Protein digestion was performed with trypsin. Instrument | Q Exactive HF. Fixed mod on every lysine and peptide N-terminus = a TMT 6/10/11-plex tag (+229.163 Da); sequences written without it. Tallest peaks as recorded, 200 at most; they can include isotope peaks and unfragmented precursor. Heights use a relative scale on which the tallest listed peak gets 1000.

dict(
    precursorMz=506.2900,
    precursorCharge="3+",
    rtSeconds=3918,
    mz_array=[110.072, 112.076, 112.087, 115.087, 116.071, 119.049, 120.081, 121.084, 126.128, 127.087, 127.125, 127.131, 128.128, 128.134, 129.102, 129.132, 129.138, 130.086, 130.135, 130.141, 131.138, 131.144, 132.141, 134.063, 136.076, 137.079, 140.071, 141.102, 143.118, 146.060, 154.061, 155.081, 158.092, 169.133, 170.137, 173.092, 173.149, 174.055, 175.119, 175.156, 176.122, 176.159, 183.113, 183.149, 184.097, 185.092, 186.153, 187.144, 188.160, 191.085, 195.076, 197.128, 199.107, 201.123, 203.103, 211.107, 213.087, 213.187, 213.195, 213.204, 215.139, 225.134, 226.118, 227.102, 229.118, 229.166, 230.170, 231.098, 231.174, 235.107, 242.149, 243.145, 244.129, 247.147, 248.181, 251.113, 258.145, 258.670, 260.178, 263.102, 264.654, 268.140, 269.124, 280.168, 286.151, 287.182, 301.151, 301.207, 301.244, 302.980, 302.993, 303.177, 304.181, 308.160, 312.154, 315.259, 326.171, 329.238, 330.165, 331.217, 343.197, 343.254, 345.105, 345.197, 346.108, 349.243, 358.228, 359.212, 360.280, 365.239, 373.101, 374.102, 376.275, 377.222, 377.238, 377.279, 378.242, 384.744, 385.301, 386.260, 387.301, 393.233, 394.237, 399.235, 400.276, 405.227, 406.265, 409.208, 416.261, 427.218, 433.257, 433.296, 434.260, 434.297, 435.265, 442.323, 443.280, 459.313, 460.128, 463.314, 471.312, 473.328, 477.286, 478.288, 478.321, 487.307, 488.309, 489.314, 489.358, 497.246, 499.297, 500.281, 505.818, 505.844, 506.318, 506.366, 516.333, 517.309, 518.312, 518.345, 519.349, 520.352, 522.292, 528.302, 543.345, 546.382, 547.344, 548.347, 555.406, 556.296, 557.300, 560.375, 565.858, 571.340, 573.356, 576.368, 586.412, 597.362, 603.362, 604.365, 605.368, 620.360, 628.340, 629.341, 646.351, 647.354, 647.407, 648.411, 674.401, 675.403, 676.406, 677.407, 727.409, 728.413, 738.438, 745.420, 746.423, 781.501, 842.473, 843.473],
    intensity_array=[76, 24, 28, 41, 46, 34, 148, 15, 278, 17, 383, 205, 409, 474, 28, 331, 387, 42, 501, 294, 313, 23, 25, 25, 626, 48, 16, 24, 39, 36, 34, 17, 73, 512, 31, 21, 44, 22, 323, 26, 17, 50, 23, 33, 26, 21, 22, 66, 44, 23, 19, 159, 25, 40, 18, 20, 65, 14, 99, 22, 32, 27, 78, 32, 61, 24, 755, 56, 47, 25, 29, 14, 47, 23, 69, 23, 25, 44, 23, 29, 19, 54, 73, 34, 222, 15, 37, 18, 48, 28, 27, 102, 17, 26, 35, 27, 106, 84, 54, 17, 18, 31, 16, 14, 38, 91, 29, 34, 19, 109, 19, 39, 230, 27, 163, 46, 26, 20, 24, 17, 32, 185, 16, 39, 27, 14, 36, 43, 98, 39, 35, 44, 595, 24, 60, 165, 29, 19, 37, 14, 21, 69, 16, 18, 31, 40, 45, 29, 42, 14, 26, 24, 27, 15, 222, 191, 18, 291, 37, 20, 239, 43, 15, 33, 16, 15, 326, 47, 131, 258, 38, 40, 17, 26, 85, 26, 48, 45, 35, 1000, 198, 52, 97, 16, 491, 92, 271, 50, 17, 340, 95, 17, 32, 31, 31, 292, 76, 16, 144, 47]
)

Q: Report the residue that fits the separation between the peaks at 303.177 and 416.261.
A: The two peaks differ by 113.084; this matches leucine or isoleucine (L/I), residue mass 113.084.

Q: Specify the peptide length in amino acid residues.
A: It has 12 residues.

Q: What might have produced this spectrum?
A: FGIGAPVETIQR
Posterior probability: 99%
Not ruled out: none

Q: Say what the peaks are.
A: b4 at 604.365; tag ion at 230.170; b2 at 434.260; internal-PV-CO at 169.133; tag reporter at 130.135; y5 at 646.351; tag reporter at 128.134; tag reporter at 128.128; tag reporter at 129.138; tag reporter at 127.125; b5 at 675.403; tag reporter at 129.132; b3 at 547.344; y1 at 175.119; tag reporter at 131.138; tag reporter at 130.141; y6 at 745.420; y4 at 517.309; tag reporter at 126.128; a5 at 647.407; a3 at 519.349; y2-NH3 at 286.151; tag reporter at 127.131; b4 isotope at 605.368; b1 at 377.238; internal-PV at 197.128; immonium F at 120.081; y7 at 842.473; internal-PVE at 326.171; y2 at 303.177; y3 at 416.261; y5-H2O at 628.340; b5 isotope at 676.406; y5 isotope at 647.354; a1 at 349.243; internal-GAP at 226.118; y6 isotope at 746.423; y1-NH3 at 158.092; internal-TI-CO at 187.144; internal-ET-H2O at 213.087; internal-VE at 229.118; b2 isotope at 435.265; internal-ET at 231.098; internal-VET at 330.165; a5 isotope at 648.411; b3 isotope at 548.347; tag ion isotope at 231.174; y7 isotope at 843.473; a3 isotope at 520.352; internal-VE-CO at 201.123; internal-PVET at 427.218; y3-NH3 at 399.235; y4 isotope at 518.312; a2 at 406.265; internal-VET-H2O at 312.154; y6-H2O at 727.409; internal-TI at 215.139; internal-PV-CO isotope at 170.137; y6-H2O isotope at 728.413; internal-IQ at 242.149; immonium R-NH3 at 112.087; internal-PVE-H2O at 308.160; b1 isotope at 378.242; a4 at 576.368; y4-H2O at 499.297; tag reporter isotope at 132.141; tag reporter at 131.144; internal-VE-H2O at 211.107; internal-ET-CO at 203.103; internal-TIQ at 343.197; b5 2nd isotope at 677.407; y2 isotope at 304.181; y1 isotope at 176.122; y5-H2O isotope at 629.341; immonium F isotope at 121.084